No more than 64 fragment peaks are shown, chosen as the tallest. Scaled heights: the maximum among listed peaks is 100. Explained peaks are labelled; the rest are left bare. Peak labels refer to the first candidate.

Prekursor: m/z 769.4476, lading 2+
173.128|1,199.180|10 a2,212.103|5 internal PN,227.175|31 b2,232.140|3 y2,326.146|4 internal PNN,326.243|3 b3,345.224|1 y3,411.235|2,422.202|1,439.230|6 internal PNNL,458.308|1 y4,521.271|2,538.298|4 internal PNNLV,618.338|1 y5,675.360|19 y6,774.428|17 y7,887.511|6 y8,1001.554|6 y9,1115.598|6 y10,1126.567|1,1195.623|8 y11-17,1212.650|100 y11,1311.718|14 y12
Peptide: LLVPNNLVGC(+57.02)LLGR (99%)
Modifications: carbamidomethylation on C10
Chemical formula: C68H120N20O18S
Error: -0.2 ppm
Intensity explained: 97%
Observed mass: 1536.881 Da
Order not shown by the fragments: G13-R14

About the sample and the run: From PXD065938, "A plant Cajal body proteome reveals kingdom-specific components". Sample source (organism): Nicotiana benthamiana. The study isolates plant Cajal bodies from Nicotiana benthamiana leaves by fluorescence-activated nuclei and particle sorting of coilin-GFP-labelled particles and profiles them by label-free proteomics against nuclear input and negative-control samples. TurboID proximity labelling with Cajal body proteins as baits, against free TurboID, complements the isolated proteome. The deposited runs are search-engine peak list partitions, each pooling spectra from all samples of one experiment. The protease here was trypsin. These are deconvoluted peaks, so an ion of higher charge, the precursor included, can appear at its 1+ m/z.